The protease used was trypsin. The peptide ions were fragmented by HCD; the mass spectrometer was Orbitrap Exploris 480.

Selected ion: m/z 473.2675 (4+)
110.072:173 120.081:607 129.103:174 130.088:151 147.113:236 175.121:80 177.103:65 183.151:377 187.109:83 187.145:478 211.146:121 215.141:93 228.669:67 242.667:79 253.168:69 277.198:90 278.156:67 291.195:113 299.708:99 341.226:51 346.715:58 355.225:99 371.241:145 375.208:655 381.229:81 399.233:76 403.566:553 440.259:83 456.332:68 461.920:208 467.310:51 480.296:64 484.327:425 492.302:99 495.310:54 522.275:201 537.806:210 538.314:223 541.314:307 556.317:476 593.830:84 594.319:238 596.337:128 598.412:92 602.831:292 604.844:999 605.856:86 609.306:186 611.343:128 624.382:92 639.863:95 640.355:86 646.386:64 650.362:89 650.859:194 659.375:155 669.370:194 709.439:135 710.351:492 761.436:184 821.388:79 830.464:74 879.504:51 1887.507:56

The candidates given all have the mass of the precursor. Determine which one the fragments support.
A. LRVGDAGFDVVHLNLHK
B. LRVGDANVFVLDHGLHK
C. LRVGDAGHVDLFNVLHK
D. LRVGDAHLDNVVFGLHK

Option A.

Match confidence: very high, 99%
Matched peaks: imm F 120.081, b5 541.314, y10-NH3++ 602.831, y1 147.113, y9++ 537.806, b7 669.370, y6 761.436, y1-H2O 129.103, imm H 110.072, y1-NH3 130.088, y10++ 611.343, y11++ 639.863, y5 624.382, y6++ 381.229, b2-NH3 253.168, y8++ 480.296
Probable second peptide in the scan: TLRLPQTSFPMK (3+), giving b2 215.141, y2 278.156, b3 371.241, y3 375.208, b4 484.327, y4 522.275, y5 609.306, b6 709.439